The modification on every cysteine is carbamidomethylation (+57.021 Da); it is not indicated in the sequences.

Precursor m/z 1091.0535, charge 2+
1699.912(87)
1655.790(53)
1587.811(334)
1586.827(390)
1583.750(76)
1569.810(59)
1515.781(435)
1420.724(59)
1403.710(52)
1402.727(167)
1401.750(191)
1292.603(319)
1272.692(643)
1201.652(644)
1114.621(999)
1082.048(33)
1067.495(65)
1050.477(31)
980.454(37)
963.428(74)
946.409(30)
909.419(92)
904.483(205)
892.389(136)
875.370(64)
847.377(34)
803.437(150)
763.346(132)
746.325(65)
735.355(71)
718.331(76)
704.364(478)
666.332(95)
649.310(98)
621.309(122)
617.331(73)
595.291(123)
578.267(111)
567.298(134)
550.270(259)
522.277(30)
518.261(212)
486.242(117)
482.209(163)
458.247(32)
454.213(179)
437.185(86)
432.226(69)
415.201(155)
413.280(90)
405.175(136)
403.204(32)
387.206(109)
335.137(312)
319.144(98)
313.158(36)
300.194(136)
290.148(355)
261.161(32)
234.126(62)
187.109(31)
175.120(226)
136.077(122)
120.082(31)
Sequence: YGNFLANEASPLTVSVIDDR (99%)
PTMs: none
Elemental formula: C96H149N25O33
Error: +8.0 ppm
Matched intensity: 74%
Backbone bonds with an ion: 16 of 19
Peak labels:
Imm-F: 120.082
Imm-Y: 136.077
y1: 175.120
internal VS: 187.109
internal FL: 261.161
y2: 290.148
internal SVI: 300.194
internal GNF: 319.144
b3: 335.137
y3: 405.175
internal GNFL: 432.226
a4: 454.213
b4: 482.209
y4: 518.261
a5: 567.298
b5-NH3: 578.267
b5: 595.291
y5: 617.331
b6-NH3: 649.310
b6: 666.332
y6: 704.364
b7-NH3: 763.346
y7: 803.437
b8-NH3: 892.389
y8: 904.483
b8: 909.419
b9-NH3: 963.428
b9: 980.454
b10: 1067.495
p-H2O++: 1082.048
y10: 1114.621
y11: 1201.652
y12: 1272.692
y13: 1401.750
y14: 1515.781
y15: 1586.827
y16: 1699.912

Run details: In terms of species, the sample is from Homo sapiens. Fragmentation method: HCD.